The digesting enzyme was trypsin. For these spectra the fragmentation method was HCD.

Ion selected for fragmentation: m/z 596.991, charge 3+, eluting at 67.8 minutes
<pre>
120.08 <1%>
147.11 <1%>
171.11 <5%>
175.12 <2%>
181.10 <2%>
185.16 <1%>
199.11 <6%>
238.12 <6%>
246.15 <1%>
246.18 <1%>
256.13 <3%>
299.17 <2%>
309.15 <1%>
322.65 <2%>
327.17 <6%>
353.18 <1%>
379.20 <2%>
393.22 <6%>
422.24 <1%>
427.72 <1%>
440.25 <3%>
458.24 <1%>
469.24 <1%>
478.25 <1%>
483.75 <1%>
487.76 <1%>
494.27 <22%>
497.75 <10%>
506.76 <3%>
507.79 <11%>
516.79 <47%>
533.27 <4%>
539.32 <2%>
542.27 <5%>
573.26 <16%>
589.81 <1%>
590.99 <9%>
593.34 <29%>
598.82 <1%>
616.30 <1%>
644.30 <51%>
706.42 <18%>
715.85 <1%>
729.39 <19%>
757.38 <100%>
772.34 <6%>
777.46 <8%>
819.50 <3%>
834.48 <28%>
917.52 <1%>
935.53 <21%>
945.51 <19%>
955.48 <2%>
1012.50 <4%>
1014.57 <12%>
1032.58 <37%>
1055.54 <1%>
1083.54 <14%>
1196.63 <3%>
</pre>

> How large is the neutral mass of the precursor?
1787.951 Da, the result of (m/z minus 1.00728) times 3.

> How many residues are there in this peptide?
The peptide is 17 residues long.

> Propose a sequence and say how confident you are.
RTAEDALPTGALVTFAR, 0.99

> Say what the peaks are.
120.08: Imm-F
171.11: PT-CO internal
175.12: y1
181.10: PT-H2O internal
199.11: PT internal
238.12: PTG-H2O internal
246.15: y2
256.13: PTG internal
322.65: b6++
327.17: PTGA internal
379.20: b7++
393.22: y3
427.72: b8++
440.25: PTGAL internal
458.24: b4
469.24: b9-H2O++
478.25: b9++
494.27: y4
497.75: b10-H2O++
506.76: b10++
507.79: y10-H2O++
516.79: y10++
533.27: b11-H2O++
539.32: PTGALV internal
542.27: b11++
573.26: b5
589.81: b12-H2O++
590.99: precursor-H2O+++
593.34: y5
598.82: b12++
616.30: a6
644.30: b6
706.42: y6
729.39: a7
757.38: b7
777.46: y7
834.48: y8
917.52: y9-H2O
935.53: y9
955.48: b9
1012.50: b10
1014.57: y10-H2O
1032.58: y10
1055.54: a11
1083.54: b11
1196.63: b12

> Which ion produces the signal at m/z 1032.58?
mz=1032.58; ion=y10; description=the last 10 residues (PTGALVTFAR), charge 1+